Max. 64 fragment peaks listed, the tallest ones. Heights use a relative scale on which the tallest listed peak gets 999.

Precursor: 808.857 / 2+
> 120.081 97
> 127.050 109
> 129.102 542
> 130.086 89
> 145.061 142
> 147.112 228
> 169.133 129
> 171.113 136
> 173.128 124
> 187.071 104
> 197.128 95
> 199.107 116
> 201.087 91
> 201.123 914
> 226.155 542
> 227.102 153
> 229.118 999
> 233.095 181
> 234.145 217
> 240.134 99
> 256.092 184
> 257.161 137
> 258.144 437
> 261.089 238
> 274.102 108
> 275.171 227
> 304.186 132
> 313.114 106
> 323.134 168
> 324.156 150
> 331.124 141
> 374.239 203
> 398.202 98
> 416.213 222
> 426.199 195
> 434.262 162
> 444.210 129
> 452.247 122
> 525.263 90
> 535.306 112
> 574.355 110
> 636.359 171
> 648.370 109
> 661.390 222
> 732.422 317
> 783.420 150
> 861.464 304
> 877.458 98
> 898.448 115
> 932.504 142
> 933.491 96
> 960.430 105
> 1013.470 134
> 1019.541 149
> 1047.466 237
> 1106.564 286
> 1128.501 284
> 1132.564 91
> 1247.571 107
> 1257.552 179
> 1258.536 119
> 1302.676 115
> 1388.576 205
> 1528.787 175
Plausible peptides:
1) VEMEDDDFTTSLSK (firm, 99%)
Mods: none; Chemical formula: C67H105N15O29S; Monoisotopic mass: 1615.6923 Da; Bonds covered: 11 of 13; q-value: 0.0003; Protein match: Calcium voltage-gated channel auxiliary subunit alpha2delta 1 (CACNA2D1, A0A8J8XG50); Cleavage: one end was not made by the enzyme; Residues whose order the peaks leave open: V1-E2, S11-L12
Fragment ions:
> 120.081 97 immonium F
> 127.050 109 ?
> 129.102 542 y1-H2O
> 130.086 89 y1-NH3
> 145.061 142 ?
> 147.112 228 y1
> 169.133 129 ?
> 171.113 136 ?
> 173.128 124 ?
> 187.071 104 ?
> 197.128 95 ?
> 199.107 116 ?
> 201.087 91 ?
> 201.123 914 a2
> 226.155 542 ?
> 227.102 153 ?
> 229.118 999 b2
> 233.095 181 ?
> 234.145 217 y2
> 240.134 99 ?
> 256.092 184 ?
> 257.161 137 ?
> 258.144 437 ?
> 261.089 238 ?
> 274.102 108 ?
> 275.171 227 ?
> 304.186 132 ?
> 313.114 106 ?
> 323.134 168 ?
> 324.156 150 ?
> 331.124 141 ?
> 374.239 203 ?
> 398.202 98 ?
> 416.213 222 ?
> 426.199 195 ?
> 434.262 162 y4
> 444.210 129 ?
> 452.247 122 ?
> 525.263 90 ?
> 535.306 112 y5
> 574.355 110 ?
> 636.359 171 y6
> 648.370 109 ?
> 661.390 222 ?
> 732.422 317 ?
> 783.420 150 y7
> 861.464 304 ?
> 877.458 98 ?
> 898.448 115 y8
> 932.504 142 ?
> 933.491 96 ?
> 960.430 105 ?
> 1013.470 134 y9
> 1019.541 149 ?
> 1047.466 237 ?
> 1106.564 286 ?
> 1128.501 284 y10
> 1132.564 91 ?
> 1247.571 107 ?
> 1257.552 179 y11
> 1258.536 119 ?
> 1302.676 115 ?
> 1388.576 205 y12
> 1528.787 175 ?

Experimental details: The study's record names Callithrix jacchus and Mus musculus. The sample was digested using trypsin. Instrument used: Q Exactive HF-X. Fragmentation used: HCD.